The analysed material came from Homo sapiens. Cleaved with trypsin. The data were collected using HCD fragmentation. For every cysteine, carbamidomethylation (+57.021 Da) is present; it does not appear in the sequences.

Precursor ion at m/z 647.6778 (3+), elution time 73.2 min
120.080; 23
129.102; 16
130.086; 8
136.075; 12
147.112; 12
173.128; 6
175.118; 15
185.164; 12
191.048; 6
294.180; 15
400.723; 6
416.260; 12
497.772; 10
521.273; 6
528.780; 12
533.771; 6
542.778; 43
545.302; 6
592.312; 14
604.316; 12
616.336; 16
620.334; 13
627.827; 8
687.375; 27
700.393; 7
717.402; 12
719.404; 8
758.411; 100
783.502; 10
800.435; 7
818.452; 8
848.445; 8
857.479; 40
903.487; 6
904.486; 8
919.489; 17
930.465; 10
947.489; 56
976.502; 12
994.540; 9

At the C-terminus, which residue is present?
Arginine, R.

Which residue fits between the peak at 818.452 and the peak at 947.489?
It works out to 129.037, which fits glutamate (E) (residue mass 129.043).

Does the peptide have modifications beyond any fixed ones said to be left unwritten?
Yes, this peptide carries carbamylation on the N-terminus.

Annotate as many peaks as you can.
  758.411 y(8)
  947.489 b(8)
  542.778 b(9)++
  857.479 y(9)
  687.375 y(7)
  120.080 immonium F
  919.489 a(8)
  616.336 y(6)
  175.118 y(1)
  592.312 b(10)++
  717.402 b(6)
  604.316 b(5)
  416.260 y(4)
  497.772 y(10)++
  930.465 b(8)-NH3
  994.540 y(10)
  818.452 b(7)
  848.445 b(16)++
  627.827 b(11)++
  800.435 b(7)-H2O
  545.302 y(5)
  400.723 b(7)-H2O++
  533.771 b(9)-H2O++

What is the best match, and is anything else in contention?
(+43.01)-RFGTVLTEHVAAAELGAR
Estimated confidence: 0.99
Also possible: none in contention